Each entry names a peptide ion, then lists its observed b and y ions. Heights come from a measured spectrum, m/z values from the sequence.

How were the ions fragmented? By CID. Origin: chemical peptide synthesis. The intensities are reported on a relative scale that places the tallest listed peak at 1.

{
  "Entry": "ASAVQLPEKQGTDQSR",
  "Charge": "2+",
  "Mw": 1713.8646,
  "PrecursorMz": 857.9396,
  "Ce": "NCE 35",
  "peak_mz": [262.15, 329.18, 390.21, 457.24, 460.23, 462.76, 505.24, 555.30, 570.32, 573.28, 606.28, 629.82, 663.31, 663.34, 667.38, 693.85, 727.37, 743.39, 770.88, 778.90, 791.36, 796.42, 822.42, 919.46, 924.51, 1048.50, 1052.57, 1109.59, 1145.55, 1210.64, 1258.64, 1325.67, 1386.70, 1453.73, 1485.77, 1540.76, 1556.80],
  "I": [0.01, 0.02, 0.12, 0.03, 0.01, 0.01, 0.01, 0.01, 0.07, 0.05, 0.01, 0.06, 0.12, 0.12, 0.01, 0.05, 0.01, 0.09, 0.01, 0.04, 0.08, 0.03, 0.05, 0.11, 0.01, 0.03, 0.04, 0.01, 1.00, 0.01, 0.17, 0.12, 0.06, 0.01, 0.01, 0.01, 0.01],
  "assignment": ["y2", "b4", "y3", "b5", "y8++", "b9++", "y4", "b11++", "b6", "y10++", "y5", "y11++", "y6", "b13++", "b7", "y12++", "b14++", "y13++", "b15++", "y14++", "y7", "b8", "y15++", "y8", "b9", "y9", "b10", "b11", "y10", "b12", "y11", "b13", "y12", "b14", "y13", "b15", "y14"]
}

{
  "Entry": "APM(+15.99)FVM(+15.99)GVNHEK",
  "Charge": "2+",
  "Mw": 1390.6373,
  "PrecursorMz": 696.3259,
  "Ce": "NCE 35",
  "peak_mz": [276.16, 316.13, 342.18, 413.21, 415.69, 463.20, 465.23, 527.26, 538.76, 558.75, 562.27, 612.28, 623.27, 626.33, 660.81, 683.35, 709.30, 766.33, 830.38, 865.39, 929.45, 979.44, 1076.52, 1116.50, 1223.55, 1245.54, 1320.61],
  "I": [0.08, 0.04, 0.01, 0.15, 0.01, 0.16, 0.04, 0.41, 0.04, 0.05, 0.31, 0.59, 0.45, 0.13, 1.00, 0.43, 0.12, 0.28, 0.69, 0.31, 0.38, 0.12, 0.46, 0.17, 0.12, 0.12, 0.01],
  "assignment": ["y2", "b3", "y6++", "y3", "y7++", "b4", "y8++", "y4", "y9++", "b10++", "b5", "y10++", "b11++", "y5", "y11++", "y6", "b6", "b7", "y7", "b8", "y8", "b9", "y9", "b10", "y10", "b11", "y11"]
}

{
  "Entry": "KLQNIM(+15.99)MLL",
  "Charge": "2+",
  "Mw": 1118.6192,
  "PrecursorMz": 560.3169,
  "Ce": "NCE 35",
  "peak_mz": [242.19, 245.19, 299.19, 370.24, 376.23, 438.23, 484.29, 494.77, 523.26, 597.37, 636.35, 744.41, 750.39, 875.45, 878.45, 988.53, 991.53],
  "I": [0.03, 0.09, 0.01, 0.06, 0.06, 0.25, 0.02, 1.00, 0.18, 0.20, 0.02, 0.16, 0.05, 0.28, 0.01, 0.12, 0.01],
  "assignment": ["b2", "y2", "b5++", "b3", "y3", "b7++", "b4", "b8++", "y4", "b5", "y5", "b6", "y6", "b7", "y7", "b8", "y8"]
}